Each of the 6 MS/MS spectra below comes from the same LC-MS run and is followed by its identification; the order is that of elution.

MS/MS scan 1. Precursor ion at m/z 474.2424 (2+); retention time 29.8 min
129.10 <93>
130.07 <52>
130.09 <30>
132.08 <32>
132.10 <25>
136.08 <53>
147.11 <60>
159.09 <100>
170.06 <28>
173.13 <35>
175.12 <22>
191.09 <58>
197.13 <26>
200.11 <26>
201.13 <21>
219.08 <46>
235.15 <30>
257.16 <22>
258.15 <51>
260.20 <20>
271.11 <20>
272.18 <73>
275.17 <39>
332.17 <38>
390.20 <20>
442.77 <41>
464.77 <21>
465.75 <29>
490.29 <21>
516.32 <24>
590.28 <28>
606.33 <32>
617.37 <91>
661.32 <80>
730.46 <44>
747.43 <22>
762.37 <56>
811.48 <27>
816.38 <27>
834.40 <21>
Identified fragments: 132.10 is y1, 834.40 is y7, 816.38 is b7, 201.13 is a2
Candidate sequences:
1) LDKEQDSI, probability 90%

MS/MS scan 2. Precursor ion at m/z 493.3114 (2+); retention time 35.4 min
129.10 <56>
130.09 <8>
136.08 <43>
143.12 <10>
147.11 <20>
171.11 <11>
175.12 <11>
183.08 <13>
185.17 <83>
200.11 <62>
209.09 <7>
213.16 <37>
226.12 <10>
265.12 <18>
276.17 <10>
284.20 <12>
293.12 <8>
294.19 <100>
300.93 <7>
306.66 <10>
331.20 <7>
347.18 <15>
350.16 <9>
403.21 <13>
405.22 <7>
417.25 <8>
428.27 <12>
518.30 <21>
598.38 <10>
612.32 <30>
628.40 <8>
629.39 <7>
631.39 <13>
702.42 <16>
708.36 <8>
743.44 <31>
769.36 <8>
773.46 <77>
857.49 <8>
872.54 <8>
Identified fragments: 147.11 is y1, 417.25 is y4, 518.30 is y5, 631.39 is y6, 702.42 is y7, 773.46 is y8, 213.16 is b2, 284.20 is b3, 129.10 is y1-H2O, 130.09 is y1-NH3, 185.17 is a2
Candidate sequences:
1) IVAAITAQAK, probability 99%

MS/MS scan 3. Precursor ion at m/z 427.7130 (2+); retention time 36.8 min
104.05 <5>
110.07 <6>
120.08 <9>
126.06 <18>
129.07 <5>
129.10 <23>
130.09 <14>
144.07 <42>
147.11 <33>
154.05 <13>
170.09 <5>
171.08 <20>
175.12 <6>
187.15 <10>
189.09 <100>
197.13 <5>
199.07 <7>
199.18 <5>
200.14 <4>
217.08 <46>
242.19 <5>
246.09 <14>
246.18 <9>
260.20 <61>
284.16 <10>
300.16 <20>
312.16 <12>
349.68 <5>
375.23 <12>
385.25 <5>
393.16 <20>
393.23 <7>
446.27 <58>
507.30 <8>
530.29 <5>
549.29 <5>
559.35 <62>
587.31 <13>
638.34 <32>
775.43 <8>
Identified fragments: 147.11 is y1, 246.18 is y2, 507.30 is y4, 638.34 is y5, 217.08 is b2, 129.10 is y1-H2O, 130.09 is y1-NH3, 199.07 is b2-H2O, 189.09 is a2, 393.16 is internal MNF, 104.05 is Imm-M, 120.08 is Imm-F
Candidate sequences:
1) SEMNFVK, probability 95%

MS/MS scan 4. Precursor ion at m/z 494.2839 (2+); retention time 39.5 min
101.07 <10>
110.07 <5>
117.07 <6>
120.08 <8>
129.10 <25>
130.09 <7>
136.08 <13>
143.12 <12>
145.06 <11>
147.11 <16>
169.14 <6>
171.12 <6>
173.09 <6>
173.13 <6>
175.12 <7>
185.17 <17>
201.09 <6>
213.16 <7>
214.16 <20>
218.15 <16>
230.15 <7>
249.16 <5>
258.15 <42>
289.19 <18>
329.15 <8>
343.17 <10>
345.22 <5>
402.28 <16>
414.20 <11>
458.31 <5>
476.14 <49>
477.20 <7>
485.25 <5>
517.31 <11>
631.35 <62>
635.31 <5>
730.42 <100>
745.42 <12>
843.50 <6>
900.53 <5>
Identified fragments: 147.11 is y1, 218.15 is y2, 289.19 is y3, 402.28 is y4, 517.31 is y5, 631.35 is y6, 730.42 is y7, 843.50 is y8, 900.53 is y9, 145.06 is b2, 258.15 is b3, 129.10 is y1-H2O, 130.09 is y1-NH3, 117.07 is a2, 230.15 is a3, 143.12 is internal GI-CO, 171.12 is internal GI, 185.17 is internal IV-CO, 213.16 is internal IV, 329.15 is internal VND, 343.17 is internal NDL
Candidate sequences:
1) SGIVNDLAAK, probability 99%

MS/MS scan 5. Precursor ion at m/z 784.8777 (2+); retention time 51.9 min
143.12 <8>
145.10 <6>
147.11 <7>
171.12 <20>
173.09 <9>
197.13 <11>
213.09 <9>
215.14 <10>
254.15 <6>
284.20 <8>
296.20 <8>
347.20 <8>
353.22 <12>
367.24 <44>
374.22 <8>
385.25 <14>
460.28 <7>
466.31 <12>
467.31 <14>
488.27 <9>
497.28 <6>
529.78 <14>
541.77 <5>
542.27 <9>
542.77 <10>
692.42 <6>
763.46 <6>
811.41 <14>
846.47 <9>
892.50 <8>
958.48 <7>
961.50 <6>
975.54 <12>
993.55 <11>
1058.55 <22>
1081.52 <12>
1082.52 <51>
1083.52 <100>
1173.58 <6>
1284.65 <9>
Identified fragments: 147.11 is y1, 811.41 is y7, 958.48 is y8, 173.09 is b2, 145.10 is a2
Candidate sequences:
1) TATSSYFPAYAFDK, probability 90%

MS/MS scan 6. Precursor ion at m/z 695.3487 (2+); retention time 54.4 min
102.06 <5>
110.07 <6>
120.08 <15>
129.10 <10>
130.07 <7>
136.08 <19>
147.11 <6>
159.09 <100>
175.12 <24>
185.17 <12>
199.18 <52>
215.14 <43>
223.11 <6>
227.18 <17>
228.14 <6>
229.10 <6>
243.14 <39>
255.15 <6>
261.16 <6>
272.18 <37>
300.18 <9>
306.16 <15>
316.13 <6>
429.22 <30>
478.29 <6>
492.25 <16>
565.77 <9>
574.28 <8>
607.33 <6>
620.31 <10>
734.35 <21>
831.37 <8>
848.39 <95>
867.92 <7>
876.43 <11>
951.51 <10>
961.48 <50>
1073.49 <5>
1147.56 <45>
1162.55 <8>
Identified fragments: 175.12 is y1, 306.16 is y2, 492.25 is y3, 620.31 is y4, 734.35 is y5, 848.39 is y6, 961.48 is y7, 1147.56 is y8, 574.28 is y8++, 243.14 is b2, 429.22 is b3, 831.37 is y6-NH3, 565.77 is y8-NH3++, 215.14 is a2, 228.14 is internal IN, 229.10 is internal NN, 272.18 is internal WI-CO, 300.18 is internal WI, 316.13 is internal EW, 102.06 is Imm-E, 159.09 is Imm-W
Candidate sequences:
1) LEWINNQWMR, probability 99%

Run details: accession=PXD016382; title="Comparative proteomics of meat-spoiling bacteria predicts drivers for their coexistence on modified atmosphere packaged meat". Recorded for this sample: material: bacterial cells; medium: meat simulation medium; time: exponential growth phase. Proteins were proteolysed with trypsin. Fragment spectra were generated by HCD and measured on Q Exactive HF-X.